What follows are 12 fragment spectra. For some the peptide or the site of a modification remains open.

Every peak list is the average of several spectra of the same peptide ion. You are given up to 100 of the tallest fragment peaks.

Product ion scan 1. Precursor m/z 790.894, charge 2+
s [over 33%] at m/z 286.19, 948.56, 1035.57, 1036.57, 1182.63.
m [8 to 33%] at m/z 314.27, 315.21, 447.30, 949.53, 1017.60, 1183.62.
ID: AVDLFSSASEEIQGK (0.90)
Intensity explained: 96%; Order taken from the database: A1-D3, S7-K15
Peaks accounted for: 948.56 [y(9)]; 1035.57 [y(10)]; 1182.63 [y(11)]; 286.19 [b(3)]; 314.27 [y(3)-18]; 315.21 [y(3)-17]; 1017.60 [y(10)-18]; 949.53 [y(9) 13C]; 1036.57 [y(10) 13C]; 1183.62 [y(11) 13C]

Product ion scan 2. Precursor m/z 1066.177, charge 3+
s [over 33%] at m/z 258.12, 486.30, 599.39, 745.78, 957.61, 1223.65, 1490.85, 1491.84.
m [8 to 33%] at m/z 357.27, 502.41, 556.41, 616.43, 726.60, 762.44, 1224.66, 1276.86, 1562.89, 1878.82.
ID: C[Carbamidomethyl]PEVLFQPSFIGMEAPGIHETTYNSIMK (0.90)
Intensity explained: 76%; Order taken from the database: C1-P2, E3-V4, F6-I11, G12-A15, P16-I18, H19-E20, T21-K28
Peaks accounted for: 957.61 [y(8)]; 1223.65 [y(10)]; 1490.85 [y(13)]; 745.78 [y(13)^2]; 1878.82 [y(17)]; 258.12 [b(2)]; 486.30 [b(4)]; 599.39 [b(5)]; 1224.66 [y(10) 13C]; 1491.84 [y(13) 13C]

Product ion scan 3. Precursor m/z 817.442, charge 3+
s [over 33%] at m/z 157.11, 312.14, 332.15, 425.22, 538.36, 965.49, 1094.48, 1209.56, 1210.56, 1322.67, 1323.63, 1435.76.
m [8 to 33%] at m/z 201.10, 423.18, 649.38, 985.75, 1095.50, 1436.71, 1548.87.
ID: ALFMQPTLLLLDEPTNHLDLR (0.90)
Intensity explained: 76%; Order taken from the database: A1-F3, M4-L8, P14-R21
Peaks accounted for: 965.49 [y(8)]; 1094.48 [y(9)]; 1209.56 [y(10)]; 1322.67 [y(11)]; 1435.76 [y(12)]; 1548.87 [y(13)]; 332.15 [b(3)]; 985.75 [y(17)-18^2]; 157.11 [a(2) or y(1)-18]; 1095.50 [y(9) 13C]; 1210.56 [y(10) 13C]; 1323.63 [y(11) 13C]; 1436.71 [y(12) 13C]

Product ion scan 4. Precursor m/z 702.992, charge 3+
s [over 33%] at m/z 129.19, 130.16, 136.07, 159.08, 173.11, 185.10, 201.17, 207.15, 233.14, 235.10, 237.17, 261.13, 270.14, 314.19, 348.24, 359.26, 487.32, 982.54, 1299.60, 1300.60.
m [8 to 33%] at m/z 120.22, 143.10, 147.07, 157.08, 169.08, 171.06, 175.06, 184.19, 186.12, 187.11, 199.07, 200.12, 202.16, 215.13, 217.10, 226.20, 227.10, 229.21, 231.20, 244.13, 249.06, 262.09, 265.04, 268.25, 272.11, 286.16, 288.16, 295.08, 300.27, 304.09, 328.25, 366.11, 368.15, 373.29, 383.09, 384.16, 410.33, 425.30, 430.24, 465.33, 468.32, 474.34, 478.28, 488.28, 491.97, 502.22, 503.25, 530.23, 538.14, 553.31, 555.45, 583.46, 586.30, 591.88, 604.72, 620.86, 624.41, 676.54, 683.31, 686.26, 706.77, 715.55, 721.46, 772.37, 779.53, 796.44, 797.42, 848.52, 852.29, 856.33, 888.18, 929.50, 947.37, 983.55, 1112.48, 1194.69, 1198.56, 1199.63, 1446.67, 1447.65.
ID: [Acetyl]-AAESFLFTSESVNEGHPDK (0.99)
Intensity explained: 27%; Order taken from the database: A1-A2, S4-L6, S9-E10, S11-V12, N13-E14, G15-H16, P17-D18
Peaks accounted for: 147.07 [y(1)]; 359.26 [y(3)]; 553.31 [y(5)]; 796.44 [y(7)]; 982.54 [y(9)]; 491.97 [y(9)^2]; 1198.56 [y(11)]; 1299.60 [y(12)]; 1446.67 [y(13)]; 185.10 [b(2)]; 314.19 [b(3)]; 129.19 [y(1)-18]; 478.28 [y(4)-18]; 530.23 [b(5)-18]; 157.08 [a(2)]; 286.16 [a(3)]; 120.22 [Imm-F]; 797.42 [y(7) 13C]; 983.55 [y(9) 13C]; 1199.63 [y(11) 13C]; 1300.60 [y(12) 13C]

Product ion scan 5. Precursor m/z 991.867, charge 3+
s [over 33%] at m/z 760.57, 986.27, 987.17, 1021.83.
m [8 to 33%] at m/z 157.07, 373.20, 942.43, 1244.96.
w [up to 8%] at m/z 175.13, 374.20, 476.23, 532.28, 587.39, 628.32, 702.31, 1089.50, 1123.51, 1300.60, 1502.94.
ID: ALEGDMVTDAPGIALPPVFGAPIRPDVVR (0.90)
Intensity explained: 43%; Order taken from the database: A1-D5, M6-D9, A10-L15, P16-A21, P22-D26
Peaks accounted for: 175.13 [y(1)]; 373.20 [y(3)]; 476.23 [y(8)^2]; 760.57 [y(14)^2]; 1021.83 [y(20)^2]; 1244.96 [y(24)^2]; 1502.94 [y(14)-17]; 157.07 [a(2) or y(1)-18]

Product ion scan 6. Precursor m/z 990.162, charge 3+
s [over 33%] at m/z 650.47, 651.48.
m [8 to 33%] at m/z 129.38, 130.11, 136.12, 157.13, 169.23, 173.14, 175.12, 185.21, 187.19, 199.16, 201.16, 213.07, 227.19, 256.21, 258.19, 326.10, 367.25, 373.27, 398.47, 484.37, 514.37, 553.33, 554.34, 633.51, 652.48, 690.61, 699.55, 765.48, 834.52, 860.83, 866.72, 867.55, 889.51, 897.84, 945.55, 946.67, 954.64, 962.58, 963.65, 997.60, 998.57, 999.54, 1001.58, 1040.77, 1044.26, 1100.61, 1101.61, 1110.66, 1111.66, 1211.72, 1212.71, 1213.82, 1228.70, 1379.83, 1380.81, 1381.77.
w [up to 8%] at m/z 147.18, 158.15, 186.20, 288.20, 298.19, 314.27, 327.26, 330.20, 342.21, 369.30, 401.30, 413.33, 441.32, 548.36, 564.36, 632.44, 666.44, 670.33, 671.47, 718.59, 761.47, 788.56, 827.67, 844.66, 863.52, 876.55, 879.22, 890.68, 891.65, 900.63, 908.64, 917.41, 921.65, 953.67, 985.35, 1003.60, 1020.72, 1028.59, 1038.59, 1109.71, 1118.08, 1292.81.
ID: ALAEEGYEVVLVNSN[Deamidated]PATIMTDPGLAHR (0.50) / ALAEEGYEVVLVN[Deamidated]SNPATIMTDPGLAHR (0.45)
Peaks accounted for for the leading candidate: 175.12 [y(1)]; 650.47 [y(6)]; 765.48 [y(7)]; 997.60 [y(9)]; 1110.66 [y(10)]; 1211.72 [y(11)]; 1379.83 [y(13)]; 690.61 [y(13)^2]; 954.64 [y(18)^2]; 1118.08 [y(21)^2]; 1292.81 [y(24)^2]; 185.21 [b(2)]; 256.21 [b(3)]; 514.37 [b(5)]; 863.52 [b(8)]; 962.58 [b(9)]; 632.44 [y(6)-18]; 367.25 [b(4)-18]; 553.33 [y(5) or b(6)-18]; 945.55 [y(18)-18^2 or b(9)-17]; 136.12 [Imm-Y]; 651.48 [y(6) 13C]; 1111.66 [y(10) 13C]; 1212.71 [y(11) 13C]

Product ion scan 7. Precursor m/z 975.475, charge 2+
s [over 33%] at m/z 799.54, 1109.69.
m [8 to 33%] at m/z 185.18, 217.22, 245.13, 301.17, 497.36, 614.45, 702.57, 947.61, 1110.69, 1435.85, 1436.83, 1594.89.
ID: DQIGTYYYFPSLAFHK (0.90)
Intensity explained: 63%; Order taken from the database: D1-T5, Y8-F9, S11-K16
Peaks accounted for: 702.57 [y(6)]; 799.54 [y(7)]; 1109.69 [y(9)]; 1435.85 [y(11)]; 497.36 [b(5)-18]; 1110.69 [y(9) 13C]; 1436.83 [y(11) 13C]

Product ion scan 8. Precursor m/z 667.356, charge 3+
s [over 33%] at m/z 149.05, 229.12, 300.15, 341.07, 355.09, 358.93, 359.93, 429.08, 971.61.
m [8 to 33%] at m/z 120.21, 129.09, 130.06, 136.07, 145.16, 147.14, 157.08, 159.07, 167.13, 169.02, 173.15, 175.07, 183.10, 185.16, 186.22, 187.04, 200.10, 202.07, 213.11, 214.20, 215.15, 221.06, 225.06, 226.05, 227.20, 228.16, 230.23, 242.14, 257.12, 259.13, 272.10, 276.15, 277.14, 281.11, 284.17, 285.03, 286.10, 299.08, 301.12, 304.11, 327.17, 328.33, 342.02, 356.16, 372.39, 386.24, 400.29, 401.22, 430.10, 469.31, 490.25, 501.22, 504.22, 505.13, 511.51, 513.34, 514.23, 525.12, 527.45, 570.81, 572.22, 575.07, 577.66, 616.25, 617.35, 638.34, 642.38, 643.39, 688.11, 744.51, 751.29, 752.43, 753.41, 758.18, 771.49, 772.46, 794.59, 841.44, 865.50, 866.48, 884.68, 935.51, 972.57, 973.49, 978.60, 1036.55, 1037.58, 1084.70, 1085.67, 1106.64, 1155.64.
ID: DLAITSDEALSLEELPKR (0.99)
Intensity explained: 30%; Order taken from the database: D1-L2, S6-D7, S11-L12, P16-K17
Peaks accounted for: 175.07 [y(1)]; 400.29 [y(3)]; 513.34 [y(4)]; 642.38 [y(5)]; 771.49 [y(6)]; 971.61 [y(8)]; 1084.70 [y(9)]; 1155.64 [y(10)]; 429.08 [y(11)^3]; 794.59 [y(14)^2]; 229.12 [b(2)]; 300.15 [b(3)]; 514.23 [b(5)]; 358.93 [b(7)^2]; 157.08 [y(1)-18]; 866.48 [y(7)-18]; 386.24 [y(6)^2 or y(10)^3]; 772.46 [y(6) 13C]; 972.57 [y(8) 13C]; 1085.67 [y(9) 13C]

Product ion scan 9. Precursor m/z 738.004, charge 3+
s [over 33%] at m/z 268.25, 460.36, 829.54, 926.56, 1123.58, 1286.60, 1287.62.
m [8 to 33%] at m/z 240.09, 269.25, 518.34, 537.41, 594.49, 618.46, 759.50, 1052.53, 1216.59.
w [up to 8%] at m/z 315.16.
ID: APDAAWQHDMYPAVAAGGGGGGR (0.60) / another sequence or form (0.40)
Peaks accounted for: 460.36 [y(6)]; 829.54 [y(11)]; 926.56 [y(12)]; 1123.58 [b(10)]; 1286.60 [b(11)]; 594.49 [b(6)-18]; 1287.62 [b(11) 13C]

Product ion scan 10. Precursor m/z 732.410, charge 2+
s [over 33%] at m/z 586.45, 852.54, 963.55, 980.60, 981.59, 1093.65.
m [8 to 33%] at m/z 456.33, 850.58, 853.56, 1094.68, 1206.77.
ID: ASVLIQHEWRPK (0.90)
Intensity explained: 100%; Order taken from the database: A1-V3, H7-E8, W9-K12
Peaks accounted for: 586.45 [y(4)]; 852.54 [y(6)]; 980.60 [y(7)]; 1093.65 [y(8)]; 1206.77 [y(9)]; 963.55 [y(7)-17]; 456.33 [a(5)]; 850.58 [a(8)]; 853.56 [y(6) 13C]; 981.59 [y(7) 13C]; 1094.68 [y(8) 13C]

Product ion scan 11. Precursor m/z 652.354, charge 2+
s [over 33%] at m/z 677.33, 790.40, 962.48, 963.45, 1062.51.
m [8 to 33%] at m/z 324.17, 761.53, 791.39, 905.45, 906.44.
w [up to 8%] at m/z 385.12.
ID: EIVGDLFNQLR (0.90)
Intensity explained: 85%; Order taken from the database: E1-V3, F7-R11
Peaks accounted for: 677.33 [y(5)]; 790.40 [y(6)]; 905.45 [y(7)]; 962.48 [y(8)]; 324.17 [b(3)-18]; 791.39 [y(6) 13C]; 906.44 [y(7) 13C]; 963.45 [y(8) 13C]

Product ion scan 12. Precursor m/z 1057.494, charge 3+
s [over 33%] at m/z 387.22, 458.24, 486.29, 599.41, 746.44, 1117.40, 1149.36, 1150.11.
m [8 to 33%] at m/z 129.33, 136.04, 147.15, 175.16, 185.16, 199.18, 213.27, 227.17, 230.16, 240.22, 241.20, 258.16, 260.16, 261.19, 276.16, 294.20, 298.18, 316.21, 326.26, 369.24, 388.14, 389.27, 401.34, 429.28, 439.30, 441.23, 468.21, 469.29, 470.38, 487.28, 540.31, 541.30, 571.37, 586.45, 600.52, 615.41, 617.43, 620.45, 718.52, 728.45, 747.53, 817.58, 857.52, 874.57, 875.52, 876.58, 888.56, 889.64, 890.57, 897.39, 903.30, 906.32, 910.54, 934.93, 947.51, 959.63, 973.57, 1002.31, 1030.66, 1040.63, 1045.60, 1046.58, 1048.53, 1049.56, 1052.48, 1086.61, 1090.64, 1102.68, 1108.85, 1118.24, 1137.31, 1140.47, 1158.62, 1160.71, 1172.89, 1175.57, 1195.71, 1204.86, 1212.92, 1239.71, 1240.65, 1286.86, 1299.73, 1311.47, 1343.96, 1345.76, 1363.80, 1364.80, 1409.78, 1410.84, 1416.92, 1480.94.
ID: C[Carbamidomethyl]PEVLFQPSMIGMEAAGIHETTYNSIM[Oxidation]K (0.99)
Intensity explained: 39%; Order taken from the database: C1-P2, P8-I11, G12-A16, G17-I18, T21-I26
Peaks accounted for: 147.15 [y(1)]; 294.20 [y(2)]; 973.57 [y(8)]; 1102.68 [y(9)]; 1239.71 [y(10)]; 620.45 [y(10)^2]; 1409.78 [y(12)]; 934.93 [y(17)^2]; 1149.36 [y(21)^2]; 1286.86 [y(23)^2]; 258.16 [b(2)]; 387.22 [b(3)]; 486.29 [b(4)]; 599.41 [b(5)]; 746.44 [b(6)]; 874.57 [b(7)]; 369.24 [b(3)-18]; 728.45 [b(6)-18]; 230.16 [a(2)]; 458.24 [a(4)]; 571.37 [a(5)]; 136.04 [Imm-Y]; 388.14 [b(3) 13C]; 487.28 [b(4) 13C]; 600.52 [b(5) 13C]; 747.53 [b(6) 13C]; 875.52 [b(7) 13C]; 1410.84 [y(12) 13C]

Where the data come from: The sample analysed here came from Zea mays. Fragmentation: HCD. The fragment scans are low resolution (about ±0.5 m/z).